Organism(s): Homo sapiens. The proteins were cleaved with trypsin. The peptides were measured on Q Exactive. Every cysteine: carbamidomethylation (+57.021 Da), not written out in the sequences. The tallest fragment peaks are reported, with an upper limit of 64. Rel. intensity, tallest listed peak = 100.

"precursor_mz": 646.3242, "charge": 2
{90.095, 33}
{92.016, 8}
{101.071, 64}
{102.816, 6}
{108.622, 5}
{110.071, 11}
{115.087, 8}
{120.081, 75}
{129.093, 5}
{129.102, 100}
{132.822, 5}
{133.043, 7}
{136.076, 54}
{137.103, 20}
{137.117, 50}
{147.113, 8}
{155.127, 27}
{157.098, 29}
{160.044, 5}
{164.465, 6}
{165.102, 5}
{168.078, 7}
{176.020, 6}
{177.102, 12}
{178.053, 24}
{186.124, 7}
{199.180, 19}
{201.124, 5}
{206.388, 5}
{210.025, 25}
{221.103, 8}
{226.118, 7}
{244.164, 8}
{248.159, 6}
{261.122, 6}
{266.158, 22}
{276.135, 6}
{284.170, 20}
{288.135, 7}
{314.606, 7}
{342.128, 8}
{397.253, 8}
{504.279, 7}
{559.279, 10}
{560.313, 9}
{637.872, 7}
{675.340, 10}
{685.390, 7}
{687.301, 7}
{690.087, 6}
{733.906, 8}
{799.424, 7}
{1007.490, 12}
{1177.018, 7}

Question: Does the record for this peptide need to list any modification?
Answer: Yes, the peptide bears a heavy SILAC label on K11.

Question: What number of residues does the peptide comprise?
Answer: Residue count: 11.

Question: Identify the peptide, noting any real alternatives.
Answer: GVQGFQDYIEK(+8.01)
Chance of being right: 99%

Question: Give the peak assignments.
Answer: y1 at 155.127, y2 at 284.170, y3 at 397.253, y4 at 560.313, y5 at 675.340, y8 at 1007.490, b2 at 157.098, y1-H2O at 137.117, y2-H2O at 266.158, y9-H2O^2+ at 559.279, a2 at 129.102, internal FQ at 276.135, imm Q at 101.071, imm F at 120.081, imm Y at 136.076

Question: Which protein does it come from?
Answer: Constitutive coactivator of PPAR-gamma-like protein 1 (FAM120A, Q9NZB2), residues 2 to 12.

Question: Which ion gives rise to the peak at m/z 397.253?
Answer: mz=397.253; ion=y3; description=the last 3 residues (IEK), charge 1+

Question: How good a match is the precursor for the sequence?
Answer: Computed m/z 646.3241, giving +0.2 ppm error.